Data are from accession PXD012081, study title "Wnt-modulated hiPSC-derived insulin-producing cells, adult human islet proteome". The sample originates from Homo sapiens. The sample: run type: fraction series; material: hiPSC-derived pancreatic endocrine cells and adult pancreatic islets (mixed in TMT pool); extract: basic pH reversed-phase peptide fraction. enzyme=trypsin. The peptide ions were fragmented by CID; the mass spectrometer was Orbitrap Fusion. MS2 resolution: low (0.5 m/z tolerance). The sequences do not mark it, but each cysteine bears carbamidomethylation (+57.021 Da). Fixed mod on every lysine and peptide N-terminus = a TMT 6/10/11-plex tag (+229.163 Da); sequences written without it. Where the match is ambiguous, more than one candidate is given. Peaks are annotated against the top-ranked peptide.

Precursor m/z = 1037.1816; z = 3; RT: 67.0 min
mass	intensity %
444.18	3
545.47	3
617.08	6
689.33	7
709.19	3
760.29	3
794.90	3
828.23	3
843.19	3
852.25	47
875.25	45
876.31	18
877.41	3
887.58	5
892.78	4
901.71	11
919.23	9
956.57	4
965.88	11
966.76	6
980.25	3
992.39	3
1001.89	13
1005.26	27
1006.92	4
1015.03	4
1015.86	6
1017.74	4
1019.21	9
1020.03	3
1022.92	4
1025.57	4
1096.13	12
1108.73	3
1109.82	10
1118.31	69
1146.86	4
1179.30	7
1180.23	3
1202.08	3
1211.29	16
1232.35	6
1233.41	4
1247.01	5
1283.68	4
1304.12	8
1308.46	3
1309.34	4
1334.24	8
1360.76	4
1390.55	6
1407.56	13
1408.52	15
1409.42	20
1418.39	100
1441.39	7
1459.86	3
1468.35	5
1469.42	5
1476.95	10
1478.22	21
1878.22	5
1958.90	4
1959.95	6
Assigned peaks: y(6) at 689.33 | y(8) +TE at 919.23 | y(10) +ME at 1179.30 | y(11) +E at 1308.46 | y(12) +V at 1407.56 | y(18)++ at 1118.31 | b(2) +TI at 444.18 | b(5) +TSQ at 760.29 | b(6) +D at 875.25 | b(7) +K at 1232.35 | b(12)++ at 852.25 | b(13)++ +V at 901.71 | b(14)++ +E at 965.88 | b(16)++ +ME at 1096.13 | b(18)++ +TE at 1211.29 | b(20)++ +AN at 1304.12 | b(23)++ +LDT at 1468.35 | b(18)-H2O++ at 1202.08 | b(22)-H2O++ at 1408.52 | b(6) isotope at 876.31 | y(10) isotope at 1180.23 | b(7) isotope at 1233.41
Putative peptide: TITSQDKPSGNDVEMETEANLDTR (very strong)
Modified residues: only the fixed ones
Calculated mass: 3108.5287 Da
Precursor error: -1.8 ppm
Intensity explained: 47%
From protein: Telomeric repeat-binding factor 1 (TERF1, P54274)
Measured neutral mass: 3108.523 Da
Order not fixed by the main ion series: T1-I2, T3-Q5, P8-D12, M15-E16, T17-E18, A19-N20, L21-T23